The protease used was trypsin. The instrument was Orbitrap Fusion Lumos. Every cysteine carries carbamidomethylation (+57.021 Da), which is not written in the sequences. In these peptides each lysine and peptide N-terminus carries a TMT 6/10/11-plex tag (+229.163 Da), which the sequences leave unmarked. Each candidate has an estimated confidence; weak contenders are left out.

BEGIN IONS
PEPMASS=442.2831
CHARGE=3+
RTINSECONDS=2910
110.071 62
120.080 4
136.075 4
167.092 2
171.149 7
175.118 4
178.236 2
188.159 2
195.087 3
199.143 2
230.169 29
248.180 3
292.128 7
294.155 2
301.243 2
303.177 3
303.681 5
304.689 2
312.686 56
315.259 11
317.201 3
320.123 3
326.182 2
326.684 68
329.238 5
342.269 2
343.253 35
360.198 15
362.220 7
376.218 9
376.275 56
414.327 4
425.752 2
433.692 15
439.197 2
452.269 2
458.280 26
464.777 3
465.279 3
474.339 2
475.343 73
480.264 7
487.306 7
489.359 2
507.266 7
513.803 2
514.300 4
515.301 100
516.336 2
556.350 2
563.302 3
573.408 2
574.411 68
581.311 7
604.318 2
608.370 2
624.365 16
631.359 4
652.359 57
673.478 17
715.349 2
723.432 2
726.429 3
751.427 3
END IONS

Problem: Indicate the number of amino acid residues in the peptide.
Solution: Residue count: 8.

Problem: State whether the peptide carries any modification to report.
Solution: Yes, the peptide is modified: deamidation on N2.

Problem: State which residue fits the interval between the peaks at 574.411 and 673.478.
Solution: A difference of 99.067 is observed; it matches valine (V), residue mass 99.068.

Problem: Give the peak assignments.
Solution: 376.28 (y1 +K) | 475.34 (y2 +V) | 574.41 (y3 +V) | 673.48 (y4 +V) | 343.25 (b1 +L) | 458.28 (b2 +N(deam)) | 515.30 (b3 +G) | 652.36 (b4 +H) | 326.68 (b4++) | 751.43 (b5 +V) | 376.22 (b5++) | 425.75 (b6++ +V) | 315.26 (a1) | 487.31 (a3) | 624.37 (a4) | 723.43 (a5) | 167.09 (internal GH-CO) | 171.15 (internal VV-CO) | 195.09 (internal GH) | 199.14 (internal VV) | 294.16 (internal GHV) | 110.07 (H immonium) | 230.17 (cleaved tag)

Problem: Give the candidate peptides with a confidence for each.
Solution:
  LN(deam)GHVVVK | 0.99

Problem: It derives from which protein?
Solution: Malectin domain-containing protein (MLEC, A0ABI7YKU8), residues 142 to 149.

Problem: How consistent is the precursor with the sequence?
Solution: The m/z should be 442.2833 in theory, so the error is -0.4 ppm.

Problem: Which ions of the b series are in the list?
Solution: b1, b2, b3, b4, b5 and b6.

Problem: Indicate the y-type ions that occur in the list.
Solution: y1, y2, y3 and y4.